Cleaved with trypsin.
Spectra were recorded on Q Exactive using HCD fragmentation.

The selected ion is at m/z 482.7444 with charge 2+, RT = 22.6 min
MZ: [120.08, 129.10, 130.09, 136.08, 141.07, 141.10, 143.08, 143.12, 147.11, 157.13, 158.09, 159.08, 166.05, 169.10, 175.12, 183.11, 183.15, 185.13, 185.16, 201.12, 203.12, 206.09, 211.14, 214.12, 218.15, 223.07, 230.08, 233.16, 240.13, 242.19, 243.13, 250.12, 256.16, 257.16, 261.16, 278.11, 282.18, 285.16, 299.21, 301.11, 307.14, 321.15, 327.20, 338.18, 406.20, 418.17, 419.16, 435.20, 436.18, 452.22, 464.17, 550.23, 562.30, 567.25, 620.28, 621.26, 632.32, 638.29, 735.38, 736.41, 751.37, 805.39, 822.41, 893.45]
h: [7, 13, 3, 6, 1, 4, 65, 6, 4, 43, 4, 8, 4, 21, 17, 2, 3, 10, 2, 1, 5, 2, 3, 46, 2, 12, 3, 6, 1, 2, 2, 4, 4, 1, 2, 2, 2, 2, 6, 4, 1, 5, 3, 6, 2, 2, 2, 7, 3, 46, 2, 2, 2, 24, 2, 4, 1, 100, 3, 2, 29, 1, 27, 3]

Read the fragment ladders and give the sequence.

The neutral mass is 963.474 Da for the 2+ precursor at m/z 482.7444.

y series | from C-terminus | start H2O + H+ (19.018):
y1 175.12: +156.10 = R
y2 338.18: +163.06 = Y
y3 452.22: +114.04 = N
y4 567.25: +115.03 = D
y5 638.29: +71.04 = A
y6 751.37: +113.08 = L/I
y7 822.41: +71.04 = A
y8 893.45: +71.04 = A
Subtracting the last y ion from MH+: 71.03 = A

From a start of one proton (1.007), the b ions read from the N-terminal end:
b2 143.08: +142.07 = possibly A + A
b3 214.12: +71.04 = A
b4 327.20: +113.08 = L/I

With a calculated mass of 963.477 Da, AAAIADNYR is the matched peptide. Note that the steps do not separate L from I.

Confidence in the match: 99%
Matched peaks:
136.08: imm Y
143.08: b(2)
157.13: internal AI-CO
158.09: y(1)-NH3
175.12: y(1)
185.13: internal AI
214.12: b(3)
230.08: internal DN
250.12: internal NY-CO
256.16: internal AAI
278.11: internal NY
299.21: a(4)
301.11: internal ADN
321.15: y(2)-NH3
327.20: b(4)
338.18: y(2)
435.20: y(3)-NH3
452.22: y(3)
464.17: internal ADNY
550.23: y(4)-NH3
567.25: y(4)
620.28: y(5)-H2O
621.26: y(5)-NH3
638.29: y(5)
751.37: y(6)
805.39: y(7)-NH3
822.41: y(7)
893.45: y(8)